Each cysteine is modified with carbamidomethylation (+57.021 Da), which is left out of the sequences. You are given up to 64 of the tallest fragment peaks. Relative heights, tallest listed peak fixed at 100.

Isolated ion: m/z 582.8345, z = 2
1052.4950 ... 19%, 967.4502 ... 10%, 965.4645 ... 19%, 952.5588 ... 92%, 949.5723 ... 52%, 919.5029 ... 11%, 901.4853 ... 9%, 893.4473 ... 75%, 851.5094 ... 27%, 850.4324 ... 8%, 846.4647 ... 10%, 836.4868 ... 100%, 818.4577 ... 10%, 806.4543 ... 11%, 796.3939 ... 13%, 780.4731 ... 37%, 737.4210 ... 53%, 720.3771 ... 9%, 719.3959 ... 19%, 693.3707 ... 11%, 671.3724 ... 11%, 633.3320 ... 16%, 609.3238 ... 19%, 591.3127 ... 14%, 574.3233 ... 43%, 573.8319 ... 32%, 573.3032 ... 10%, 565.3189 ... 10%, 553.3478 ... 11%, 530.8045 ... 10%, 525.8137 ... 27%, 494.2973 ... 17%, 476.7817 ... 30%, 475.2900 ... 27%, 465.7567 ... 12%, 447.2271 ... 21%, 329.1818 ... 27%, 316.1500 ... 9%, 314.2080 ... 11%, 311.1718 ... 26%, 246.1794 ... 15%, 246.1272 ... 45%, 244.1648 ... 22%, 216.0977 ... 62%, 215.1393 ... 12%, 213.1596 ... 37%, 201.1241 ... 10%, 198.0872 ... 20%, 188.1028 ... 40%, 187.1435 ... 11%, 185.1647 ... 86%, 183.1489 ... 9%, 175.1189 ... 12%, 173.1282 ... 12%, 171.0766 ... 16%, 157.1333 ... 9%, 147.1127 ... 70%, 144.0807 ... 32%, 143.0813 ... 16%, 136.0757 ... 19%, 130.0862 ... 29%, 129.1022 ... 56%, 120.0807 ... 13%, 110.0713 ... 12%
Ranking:
#1 NTIVKDFTVK [0.99]
Modified residues: none | Elemental formula: C53H89N13O16 | Calculated monoisotopic mass: 1163.6550 Da | Precursor error: -0.5 ppm | Cleavages seen: 8 of 9
Matched peaks: 836.4868 = y7; 147.1127 = y1; 216.0977 = b2; 129.1022 = y1-H2O; 737.4210 = y6; 949.5723 = y8; 574.3233 = precursor-NH3^2; 188.1028 = a2; 573.8319 = precursor-H2O^2; 130.0862 = y1-NH3; 329.1818 = b3; 475.2900 = y8^2; 525.8137 = y9^2; 311.1718 = b3-H2O; 198.0872 = b2-H2O; 609.3238 = y5; 494.2973 = y4; 246.1794 = y2; 591.3127 = y5-H2O; 120.0807 = immonium F; 173.1282 = internal-TV-CO; 215.1393 = internal-TI; 187.1435 = internal-TI-CO; 671.3724 = b6; 201.1241 = internal-TV; 901.4853 = b8-H2O
Likely interfering peptide: VITAGGIHGVIK/2 at m/z 582.86, with 213.1596 = b2; 314.2080 = b3; 553.3478 = y5; 780.4731 = y8; 806.4543 = b9; 851.5094 = y9; 952.5588 = y10

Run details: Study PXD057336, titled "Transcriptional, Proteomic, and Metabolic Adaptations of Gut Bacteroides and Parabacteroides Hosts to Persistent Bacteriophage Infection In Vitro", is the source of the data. Peptides were generated by digestion with trypsin. Instrument: Orbitrap Exploris 480; fragmentation: HCD.